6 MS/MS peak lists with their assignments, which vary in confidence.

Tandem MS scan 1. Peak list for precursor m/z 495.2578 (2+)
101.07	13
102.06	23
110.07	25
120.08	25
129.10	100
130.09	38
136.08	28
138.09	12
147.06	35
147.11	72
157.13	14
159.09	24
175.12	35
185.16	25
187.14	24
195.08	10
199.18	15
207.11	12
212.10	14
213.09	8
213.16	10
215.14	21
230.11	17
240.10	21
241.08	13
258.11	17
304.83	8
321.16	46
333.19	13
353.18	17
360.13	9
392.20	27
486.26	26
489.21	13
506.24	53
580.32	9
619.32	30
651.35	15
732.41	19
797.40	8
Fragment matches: 147.11 is y1, 321.16 is y2, 392.20 is y3, 506.24 is y4, 619.32 is y5, 732.41 is y6, 258.11 is b2, 129.10 is y1-H2O, 130.09 is y1-NH3, 489.21 is y4-NH3, 240.10 is b2-H2O, 241.08 is b2-NH3, 353.18 is b3-H2O, 651.35 is b6-H2O, 101.07 is a1, 230.11 is a2, 486.26 is precursor-H2O^2, 360.13 is int(NAC[+71.0371]), 102.06 is immonium E
Peptide: QELINAC[+71.0371]K (very likely)

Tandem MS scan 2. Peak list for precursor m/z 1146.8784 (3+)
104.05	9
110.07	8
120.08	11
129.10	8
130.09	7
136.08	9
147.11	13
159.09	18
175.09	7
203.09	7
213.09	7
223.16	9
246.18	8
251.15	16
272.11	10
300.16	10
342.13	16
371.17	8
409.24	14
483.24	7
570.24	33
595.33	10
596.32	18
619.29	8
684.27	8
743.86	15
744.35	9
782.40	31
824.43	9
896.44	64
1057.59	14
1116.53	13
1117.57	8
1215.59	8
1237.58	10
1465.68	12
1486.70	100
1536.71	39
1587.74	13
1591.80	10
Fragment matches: 147.11 is y1, 246.18 is y2, 409.24 is y3, 595.33 is y4, 824.43 is y6, 1116.53 is y8, 1486.70 is y11, 743.86 is y11^2, 1587.74 is y12, 251.15 is b2, 483.24 is b4, 596.32 is b5, 782.40 is b6, 896.44 is b7, 1237.58 is b10, 619.29 is b10^2, 1465.68 is b12, 1536.71 is b13, 129.10 is y1-H2O, 130.09 is y1-NH3, 223.16 is a2, 175.09 is int(AM-CO), 203.09 is int(AM), 213.09 is int(PD), 272.11 is int(PC[+71.0371]), 300.16 is int(LDA), 342.13 is int(PDE), 371.17 is int(PC[+71.0371]V), 570.24 is int(PDELD), 104.05 is immonium M, 110.07 is immonium H, 136.08 is immonium Y, 159.09 is immonium W
Peptide: HITMLWNPDELDAMALTPC[+71.0371]VYETQWYVK (very likely)

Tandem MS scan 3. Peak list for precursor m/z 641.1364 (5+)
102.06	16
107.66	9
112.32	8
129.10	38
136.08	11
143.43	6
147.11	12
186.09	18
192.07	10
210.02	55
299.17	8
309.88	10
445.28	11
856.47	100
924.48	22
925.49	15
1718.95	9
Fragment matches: 147.11 is y1, 445.28 is y4, 856.47 is y7, 186.09 is b2, 299.17 is b3, 924.48 is b9, 129.10 is y1-H2O, 102.06 is immonium E, 136.08 is immonium Y
Peptide: ANLKPGDEVVITYMEHHANIIPWQQAVK (toss-up)

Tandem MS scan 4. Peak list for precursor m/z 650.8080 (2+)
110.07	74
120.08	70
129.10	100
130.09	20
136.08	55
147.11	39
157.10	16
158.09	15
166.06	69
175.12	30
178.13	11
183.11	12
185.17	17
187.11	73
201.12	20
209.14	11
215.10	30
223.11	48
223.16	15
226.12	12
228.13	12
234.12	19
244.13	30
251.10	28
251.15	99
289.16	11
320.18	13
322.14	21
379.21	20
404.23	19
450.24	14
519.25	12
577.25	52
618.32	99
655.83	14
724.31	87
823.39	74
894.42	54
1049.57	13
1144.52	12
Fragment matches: 175.12 is y1, 289.16 is y2, 577.25 is y5, 724.31 is y6, 823.39 is y7, 894.42 is y8, 1144.52 is y10, 157.10 is b2, 244.13 is b3, 158.09 is y1-NH3, 226.12 is b3-H2O, 129.10 is a2, 187.11 is int(VS), 223.11 is int(SY-CO), 251.10 is int(SY), 322.14 is int(SYA), 120.08 is immonium F, 136.08 is immonium Y
Peptide: GVSYAVFGC[+71.0371]GNR (very likely)

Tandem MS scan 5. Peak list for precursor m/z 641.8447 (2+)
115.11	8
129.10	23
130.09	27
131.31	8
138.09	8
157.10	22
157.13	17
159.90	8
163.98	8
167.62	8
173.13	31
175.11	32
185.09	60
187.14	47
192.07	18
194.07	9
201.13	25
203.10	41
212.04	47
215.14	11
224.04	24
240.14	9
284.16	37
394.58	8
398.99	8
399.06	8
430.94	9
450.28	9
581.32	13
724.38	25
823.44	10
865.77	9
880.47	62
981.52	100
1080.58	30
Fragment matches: 823.44 is b7, 129.10 is y1-H2O, 130.09 is y1-NH3
Peptide: KSMLYSLQAGGK (toss-up)

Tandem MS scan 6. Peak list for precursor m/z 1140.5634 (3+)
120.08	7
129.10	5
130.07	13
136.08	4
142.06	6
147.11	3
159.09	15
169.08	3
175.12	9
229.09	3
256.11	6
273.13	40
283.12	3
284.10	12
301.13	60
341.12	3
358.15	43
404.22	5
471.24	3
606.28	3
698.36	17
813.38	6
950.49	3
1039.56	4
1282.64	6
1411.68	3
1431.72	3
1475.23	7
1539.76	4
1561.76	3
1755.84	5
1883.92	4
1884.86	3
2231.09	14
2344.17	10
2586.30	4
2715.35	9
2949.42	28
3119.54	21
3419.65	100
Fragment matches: 175.12 is y1, 404.22 is y3, 698.36 is y5, 813.38 is y6, 1039.56 is y8, 1282.64 is y10, 1411.68 is y11, 1539.76 is y12, 1755.84 is y14, 1883.92 is y15, 2231.09 is y18, 2344.17 is y19, 2586.30 is y21, 2715.35 is y22, 1431.72 is y23^2, 2949.42 is y24, 1475.23 is y24^2, 3119.54 is y26, 301.13 is b2, 358.15 is b3, 471.24 is b4, 283.12 is b2-H2O, 284.10 is b2-NH3, 341.12 is b3-NH3, 273.13 is a2, 120.08 is immonium F, 159.09 is immonium W
Peptide: NWGISFEELLTFVQTDKENELLDFFTQR (near certain)
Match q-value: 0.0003

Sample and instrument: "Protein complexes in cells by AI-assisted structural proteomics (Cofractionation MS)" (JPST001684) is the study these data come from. The specimen is from Bacillus subtilis subsp. subtilis str. 168. Cleaved with trypsin. Data acquired on Q Exactive.